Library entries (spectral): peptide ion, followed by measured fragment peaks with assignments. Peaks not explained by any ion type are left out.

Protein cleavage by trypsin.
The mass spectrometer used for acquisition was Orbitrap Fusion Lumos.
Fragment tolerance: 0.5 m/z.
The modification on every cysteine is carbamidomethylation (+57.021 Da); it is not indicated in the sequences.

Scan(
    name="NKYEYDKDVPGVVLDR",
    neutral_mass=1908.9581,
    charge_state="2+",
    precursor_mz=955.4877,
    ms2=[(175.17,10.6,"y1"),(226.14,9.1,"b2-NH3"),(243.17,10.5,"b2"),(388.21,7.1,"b3-H2O"),(403.36,5.8,"y3"),(406.22,18.2,"b3"),(502.39,7.2,"y4"),(518.35,3.9,"b4-NH3"),(535.29,17.4,"b4"),(584.33,3.7,"y5-NH3"),(658.46,6.3,"y6"),(670.37,4.7,"a5"),(680.39,6.2,"b5-H2O"),(698.37,9.8,"b5"),(738.56,5.0,"y7-NH3"),(755.48,100.0,"y7"),(795.41,6.4,"b6-H2O"),(813.41,19.3,"b6"),(825.56,3.7,"y14-H2O^2"),(834.72,43.9,"y14^2"),(854.57,67.5,"y8"),(889.49,6.5,"y15-H2O^2"),(898.77,13.6,"y15^2"),(913.58,11.0,"a7"),(923.61,6.8,"b7-H2O"),(941.51,12.1,"b7"),(946.89,39.4,"precursor-H2O^2"),(969.61,47.5,"y9"),(1038.48,15.9,"b8-H2O"),(1056.51,19.0,"b8"),(1079.63,4.6,"y10-H2O"),(1097.67,63.4,"y10"),(1127.60,7.2,"a9"),(1138.54,8.1,"b9-NH3"),(1155.58,32.8,"b9"),(1194.66,5.5,"y11-H2O"),(1212.73,57.4,"y11"),(1375.77,79.7,"y12"),(1408.75,6.3,"b12"),(1486.85,10.5,"y13-H2O"),(1504.80,69.5,"y13"),(1649.84,4.5,"y14-H2O"),(1667.86,54.8,"y14"),(1735.86,10.5,"b15")]
)
Confidence: very strong, 99%